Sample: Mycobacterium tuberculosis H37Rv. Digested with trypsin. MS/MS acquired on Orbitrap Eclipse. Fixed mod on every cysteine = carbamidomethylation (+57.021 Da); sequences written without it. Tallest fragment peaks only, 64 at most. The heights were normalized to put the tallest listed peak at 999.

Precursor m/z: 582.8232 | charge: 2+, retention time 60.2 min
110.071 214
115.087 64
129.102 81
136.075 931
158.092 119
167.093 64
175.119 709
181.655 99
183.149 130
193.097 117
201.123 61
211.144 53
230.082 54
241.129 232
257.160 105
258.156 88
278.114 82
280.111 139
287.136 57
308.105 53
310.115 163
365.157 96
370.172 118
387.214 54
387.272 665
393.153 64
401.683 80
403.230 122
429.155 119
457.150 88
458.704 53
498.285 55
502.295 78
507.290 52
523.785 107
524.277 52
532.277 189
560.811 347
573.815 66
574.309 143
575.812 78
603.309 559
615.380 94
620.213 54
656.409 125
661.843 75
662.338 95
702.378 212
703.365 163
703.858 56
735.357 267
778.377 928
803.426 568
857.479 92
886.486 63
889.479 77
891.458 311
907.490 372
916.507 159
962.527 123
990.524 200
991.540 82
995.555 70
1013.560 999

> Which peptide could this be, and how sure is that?
TREYIDIVR
Conf.: 99%

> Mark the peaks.
Y immonium	136.075
b6	778.377
y1	175.119
y3	387.272
y7	907.490
b7	891.458
b2-17	241.129
b8	990.524
precursor-17^2+	574.309
a8	962.527
y1-17	158.092
b3-17	370.172
y8-17^2+	523.785
y2-17	257.160
y5	615.380
b2	258.156
y4	502.295
y7-18	889.479
precursor-18^2+	573.815
Further peaks fit a co-eluting peptide: GGYM[Oxidation]DGHPLTVAEVER/3 at m/z 582.94, with b3 278.114, y3 403.230, y5 603.309, y6 702.378, y7 803.426, y8 916.507, y9 1013.560